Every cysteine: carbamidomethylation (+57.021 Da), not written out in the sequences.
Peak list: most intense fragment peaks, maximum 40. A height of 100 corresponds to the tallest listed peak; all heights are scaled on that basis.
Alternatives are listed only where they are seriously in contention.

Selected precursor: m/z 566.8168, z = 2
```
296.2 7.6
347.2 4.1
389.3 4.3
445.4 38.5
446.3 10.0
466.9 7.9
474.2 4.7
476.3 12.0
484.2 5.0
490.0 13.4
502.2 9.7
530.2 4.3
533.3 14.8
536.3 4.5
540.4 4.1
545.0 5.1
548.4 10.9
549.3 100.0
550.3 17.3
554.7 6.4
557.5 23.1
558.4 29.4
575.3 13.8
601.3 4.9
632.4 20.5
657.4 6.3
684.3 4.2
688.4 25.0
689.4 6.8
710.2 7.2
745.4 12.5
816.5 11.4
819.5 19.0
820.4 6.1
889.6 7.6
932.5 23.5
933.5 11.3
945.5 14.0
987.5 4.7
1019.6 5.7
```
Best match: ISLMLVEEAK
Confidence in the match: 0.99
Other possibilities: n/a
Modifications: none; Elemental formula: C50H89N11O16S; Precursor error: -1.7 ppm; Intensity explained: 37%; Bond coverage: 7 of 9; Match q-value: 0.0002; Organism: Ceratopteris richardii; Neutral mass: 1131.619 Da; Order taken from the database: E8-K10
Explained peaks:
```
296.2 7.6 [b3-H2O]
347.2 4.1 [y3]
389.3 4.3 [unknown]
445.4 38.5 [b4]
446.3 10.0 [b4 iso1]
466.9 7.9 [y8^2]
474.2 4.7 [unknown]
476.3 12.0 [y4]
484.2 5.0 [unknown]
490.0 13.4 [unknown]
502.2 9.7 [unknown]
530.2 4.3 [unknown]
533.3 14.8 [unknown]
536.3 4.5 [unknown]
540.4 4.1 [b5-H2O]
545.0 5.1 [unknown]
548.4 10.9 [unknown]
549.3 100.0 [unknown]
550.3 17.3 [unknown]
554.7 6.4 [unknown]
557.5 23.1 [unknown]
558.4 29.4 [unknown]
575.3 13.8 [y5]
601.3 4.9 [unknown]
632.4 20.5 [unknown]
657.4 6.3 [b6]
684.3 4.2 [unknown]
688.4 25.0 [y6]
689.4 6.8 [y6 iso1]
710.2 7.2 [unknown]
745.4 12.5 [unknown]
816.5 11.4 [unknown]
819.5 19.0 [y7]
820.4 6.1 [y7 iso1]
889.6 7.6 [unknown]
932.5 23.5 [y8]
933.5 11.3 [y8 iso1]
945.5 14.0 [unknown]
987.5 4.7 [unknown]
1019.6 5.7 [y9]
```

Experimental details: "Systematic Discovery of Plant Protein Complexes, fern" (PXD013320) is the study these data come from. Organism: Ceratopteris richardii. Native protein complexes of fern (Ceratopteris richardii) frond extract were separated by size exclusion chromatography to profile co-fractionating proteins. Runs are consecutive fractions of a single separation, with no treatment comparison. Conditions of this sample: run type: fraction series; material: frond extract; extract: native extract, size exclusion chromatography. Protease for the digest: trypsin. Measurements were performed with Orbitrap Fusion as the instrument. Fragment m/z values are accurate only to about 0.5.